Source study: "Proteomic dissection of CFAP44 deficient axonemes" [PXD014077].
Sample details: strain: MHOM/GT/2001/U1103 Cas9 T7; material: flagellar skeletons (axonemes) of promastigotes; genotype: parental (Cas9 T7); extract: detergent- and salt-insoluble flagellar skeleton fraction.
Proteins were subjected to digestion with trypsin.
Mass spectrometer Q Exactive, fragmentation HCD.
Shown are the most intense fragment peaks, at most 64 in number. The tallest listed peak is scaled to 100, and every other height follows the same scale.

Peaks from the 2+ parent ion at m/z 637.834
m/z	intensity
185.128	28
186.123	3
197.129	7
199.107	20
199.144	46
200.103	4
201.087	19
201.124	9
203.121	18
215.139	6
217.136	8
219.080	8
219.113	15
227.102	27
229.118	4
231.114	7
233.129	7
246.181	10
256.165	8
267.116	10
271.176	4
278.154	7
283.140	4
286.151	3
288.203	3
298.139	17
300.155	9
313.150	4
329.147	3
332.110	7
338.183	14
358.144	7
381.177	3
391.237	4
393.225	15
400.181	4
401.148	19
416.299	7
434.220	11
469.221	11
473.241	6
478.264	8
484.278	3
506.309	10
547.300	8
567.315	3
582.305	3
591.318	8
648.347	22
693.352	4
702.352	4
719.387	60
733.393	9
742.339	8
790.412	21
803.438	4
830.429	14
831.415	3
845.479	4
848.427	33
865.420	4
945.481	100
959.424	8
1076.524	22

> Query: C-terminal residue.
Arginine (R)

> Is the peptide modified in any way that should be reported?
No, there is none to report.

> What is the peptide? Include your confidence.
1) VVMPEATLMQR - very high, 99%

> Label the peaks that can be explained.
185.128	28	?
186.123	3	?
197.129	7	int(TL-H2O)
199.107	20	int(PE-CO)
199.144	46	b2
200.103	4	?
201.087	19	int(EA)
201.124	9	?
203.121	18	int(VM-CO)
215.139	6	int(TL)
217.136	8	?
219.080	8	?
219.113	15	?
227.102	27	int(PE)
229.118	4	?
231.114	7	int(VM)
233.129	7	?
246.181	10	?
256.165	8	?
267.116	10	?
271.176	4	?
278.154	7	?
283.140	4	?
286.151	3	y2-NH3
288.203	3	?
298.139	17	int(PEA)
300.155	9	?
313.150	4	?
329.147	3	?
332.110	7	?
338.183	14	?
358.144	7	int(MPE)
381.177	3	?
391.237	4	?
393.225	15	?
400.181	4	?
401.148	19	?
416.299	7	?
434.220	11	y3
469.221	11	?
473.241	6	y8^2+
478.264	8	?
484.278	3	?
506.309	10	?
547.300	8	y4
567.315	3	?
582.305	3	?
591.318	8	?
648.347	22	y5
693.352	4	?
702.352	4	y6-NH3
719.387	60	y6
733.393	9	?
742.339	8	?
790.412	21	?
803.438	4	?
830.429	14	y7-H2O
831.415	3	?
845.479	4	?
848.427	33	y7
865.420	4	?
945.481	100	y8
959.424	8	?
1076.524	22	y9

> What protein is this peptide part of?
Phospholipid/glycerol acyltransferase domain-containing protein (LMXM_17_0910, E9AR64), residues 450 to 460.

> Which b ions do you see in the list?
b2.

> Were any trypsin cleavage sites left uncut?
Missed sites: 0.

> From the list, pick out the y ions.
y3, y4, y5, y6, y7, y8 and y9.